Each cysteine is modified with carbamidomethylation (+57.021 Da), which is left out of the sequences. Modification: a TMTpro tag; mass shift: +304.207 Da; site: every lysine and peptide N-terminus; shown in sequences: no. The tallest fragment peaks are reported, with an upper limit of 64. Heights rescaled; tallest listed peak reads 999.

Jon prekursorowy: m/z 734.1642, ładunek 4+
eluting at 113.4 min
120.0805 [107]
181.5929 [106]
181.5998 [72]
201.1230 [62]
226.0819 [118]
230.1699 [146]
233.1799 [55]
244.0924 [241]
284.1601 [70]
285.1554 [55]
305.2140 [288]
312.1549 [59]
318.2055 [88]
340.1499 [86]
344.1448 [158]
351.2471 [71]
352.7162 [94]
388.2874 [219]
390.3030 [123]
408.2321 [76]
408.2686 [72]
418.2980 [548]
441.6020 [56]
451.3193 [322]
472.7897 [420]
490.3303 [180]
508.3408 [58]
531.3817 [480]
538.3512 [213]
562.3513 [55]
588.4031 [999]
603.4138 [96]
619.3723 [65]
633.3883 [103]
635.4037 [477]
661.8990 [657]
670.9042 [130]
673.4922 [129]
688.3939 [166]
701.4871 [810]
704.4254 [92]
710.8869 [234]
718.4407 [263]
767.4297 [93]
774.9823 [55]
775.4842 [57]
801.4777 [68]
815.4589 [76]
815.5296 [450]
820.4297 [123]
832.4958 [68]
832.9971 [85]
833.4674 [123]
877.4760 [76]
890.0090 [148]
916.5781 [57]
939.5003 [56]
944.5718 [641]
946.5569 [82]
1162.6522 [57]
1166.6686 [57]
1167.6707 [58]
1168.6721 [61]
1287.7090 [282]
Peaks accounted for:
  451.3193 y(1)+ +K
  538.3512 y(2)+ +S
  635.4037 y(3)+ +P
  318.2055 y(3)++
  710.8869 y(7)++
  767.4297 y(8)++ +L
  418.2980 b(1)+ +L
  531.3817 b(2)+ +L
  588.4031 b(3)+ +G
  701.4871 b(4)+ +L
  815.5296 b(5)+ +N
  944.5718 b(6)+ +E
  1287.7090 b(9)+ +LDD
  704.4254 y(4)-H3PO4+
  352.7162 y(4)-H3PO4++
  833.4674 y(5)-H3PO4+
  633.3883 y(6)-H3PO4++
  661.8990 y(7)-H3PO4++
  718.4407 y(8)-H3PO4++
  774.9823 y(9)-H3PO4++
  815.4589 y(9)-NH3++
  832.4958 y(10)-H3PO4++
  890.0090 y(11)-H3PO4++
  946.5569 y(12)-H3PO4++
  390.3030 a(1)+
  673.4922 a(4)+
  916.5781 a(6)+
  226.0819 internal NE-H2O
  244.0924 internal NE
  285.1554 internal GLN
  344.1448 internal LDD
  490.3303 internal GK
  562.3513 internal KE
  603.4138 internal LGK
  619.3723 internal GKE
  305.2140 cleaved tag
  775.4842 y(9)-H3PO4++ iso1
  832.9971 y(10)-H3PO4++ iso1
Candidate sequences: {"LLGLNELDDLLGKES[+79.9663]PSK": "99%"}
Modified residues: phosphorylation on S15
Chemical formula: C109[13C]21H221N24[15N]6O42P
Monoisotopic mass: 2932.6344 Da
Backbone bonds with an ion: 12 of 17
Source protein: Plakophilin-4 (Pkp4, Q68FH0)
Location: 761-778
Organism: Mus musculus
Observed mass: 2932.628 Da

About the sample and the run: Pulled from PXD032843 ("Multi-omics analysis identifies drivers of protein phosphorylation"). The analysed material came from Mus musculus. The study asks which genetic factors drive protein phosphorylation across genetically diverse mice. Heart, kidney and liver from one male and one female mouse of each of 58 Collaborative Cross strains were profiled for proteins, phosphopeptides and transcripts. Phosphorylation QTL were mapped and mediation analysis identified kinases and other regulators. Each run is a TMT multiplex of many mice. Sample conditions: strain: Collaborative Cross strains (mixed in multiplex); material: heart; treatment: fasted 6 hours; extract: Fe-NTA phosphopeptide enrichment; multiplexed samples: male and female mice of 58 Collaborative Cross strains plus pooled reference. The digestion used trypsin. These are HCD spectra.